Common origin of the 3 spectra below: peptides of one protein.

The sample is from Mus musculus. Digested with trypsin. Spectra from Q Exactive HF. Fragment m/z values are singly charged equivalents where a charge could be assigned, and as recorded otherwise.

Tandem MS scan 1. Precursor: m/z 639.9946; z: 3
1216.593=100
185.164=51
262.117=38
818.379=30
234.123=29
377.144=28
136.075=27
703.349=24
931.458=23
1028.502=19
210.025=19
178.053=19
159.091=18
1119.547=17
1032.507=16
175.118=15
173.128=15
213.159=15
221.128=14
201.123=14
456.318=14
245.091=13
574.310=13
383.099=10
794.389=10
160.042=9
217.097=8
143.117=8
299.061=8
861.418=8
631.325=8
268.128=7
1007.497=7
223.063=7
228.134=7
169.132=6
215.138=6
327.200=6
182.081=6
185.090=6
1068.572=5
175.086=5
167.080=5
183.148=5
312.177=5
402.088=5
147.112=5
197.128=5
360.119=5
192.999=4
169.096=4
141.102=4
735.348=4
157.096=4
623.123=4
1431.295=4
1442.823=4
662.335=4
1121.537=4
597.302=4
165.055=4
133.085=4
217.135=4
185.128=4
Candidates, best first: {"VINFDLPSTIDEYVHR": 0.99}
Assignments: 136.075 [Y immonium] | 157.096 [int PS-28] | 167.080 [int PS-18] | 175.118 [y(1)] | 185.090 [int PS] | 185.164 [a(2)] | 197.128 [int TI-18] | 213.159 [b(2)] | 215.138 [int TI] | 228.134 [int IN] | 234.123 [int NF-28] | 262.117 [int NF] | 312.177 [y(2)] | 327.200 [b(3)] | 377.144 [int NFD] | 574.310 [y(4)] | 703.349 [y(5)] | 818.379 [y(6)] | 931.458 [y(7)] | 1032.507 [y(8)] | 1119.547 [y(9)] | 1216.593 [y(10)]

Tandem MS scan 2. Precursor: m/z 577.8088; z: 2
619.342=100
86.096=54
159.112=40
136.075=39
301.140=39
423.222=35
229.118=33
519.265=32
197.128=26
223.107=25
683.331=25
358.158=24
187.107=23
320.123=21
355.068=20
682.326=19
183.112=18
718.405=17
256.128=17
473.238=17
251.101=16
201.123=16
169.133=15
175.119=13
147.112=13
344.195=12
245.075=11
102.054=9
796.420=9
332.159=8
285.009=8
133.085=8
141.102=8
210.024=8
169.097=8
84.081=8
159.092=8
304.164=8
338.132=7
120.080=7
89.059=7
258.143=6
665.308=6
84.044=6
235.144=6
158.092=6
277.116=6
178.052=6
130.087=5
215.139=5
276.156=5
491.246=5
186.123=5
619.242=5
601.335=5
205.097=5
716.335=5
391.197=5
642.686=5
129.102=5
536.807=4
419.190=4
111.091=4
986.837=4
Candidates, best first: {"VSSYVPVFEK": 0.99}
Assignments: 84.044 [E-18 immonium] | 84.081 [K-17 immonium] | 102.054 [E immonium] | 120.080 [F immonium] | 129.102 [y(1)-18] | 130.087 [y(1)-17] | 136.075 [Y immonium] | 147.112 [y(1)] | 159.112 [a(2)] | 169.097 [b(2)-18] | 187.107 [b(2)] | 256.128 [b(3)-18] | 258.143 [y(2)-18] | 276.156 [y(2)] | 320.123 [int SSY-18] | 338.132 [int SSY] | 344.195 [int PVF] | 419.190 [b(4)-18] | 423.222 [y(3)] | 473.238 [int PVFE] | 519.265 [y(9)-18^2] | 601.335 [y(5)-18] | 619.342 [y(5)] | 718.405 [y(6)]

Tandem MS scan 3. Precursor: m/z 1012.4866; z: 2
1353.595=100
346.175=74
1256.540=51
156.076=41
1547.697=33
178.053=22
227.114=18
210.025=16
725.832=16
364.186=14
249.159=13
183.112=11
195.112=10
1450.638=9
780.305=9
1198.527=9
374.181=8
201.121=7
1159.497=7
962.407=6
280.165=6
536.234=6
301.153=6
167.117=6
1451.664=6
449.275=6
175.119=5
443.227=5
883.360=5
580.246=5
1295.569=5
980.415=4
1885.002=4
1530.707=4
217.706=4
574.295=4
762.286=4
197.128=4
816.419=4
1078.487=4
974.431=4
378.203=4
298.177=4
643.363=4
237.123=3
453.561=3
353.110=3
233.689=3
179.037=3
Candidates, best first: {"VTYIPPPPPEDEDSIFAH": 0.99}
Assignments: 156.076 [y(1)] | 167.117 [int PP-28] | 183.112 [b(2)-18] | 195.112 [int PP] | 201.121 [b(2)] | 227.114 [y(2)] | 346.175 [b(3)-18] | 364.186 [b(3)] | 374.181 [y(3)] | 378.203 [int TYI] | 536.234 [int PPPED] | 574.295 [y(5)] | 580.246 [y(10)^2] | 725.832 [y(13)^2] | 1159.497 [y(10)] | 1256.540 [y(11)] | 1353.595 [y(12)] | 1450.638 [y(13)] | 1547.697 [y(14)]

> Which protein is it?
ATP-dependent RNA helicase DDX4 (Ddx4, Q61496).

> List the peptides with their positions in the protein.
VSSYVPVFEK (15-24), VTYIPPPPPEDEDSIFAH (217-234), VINFDLPSTIDEYVHR (585-600).

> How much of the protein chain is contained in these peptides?
covered=44; length=702 residues; coverage=6%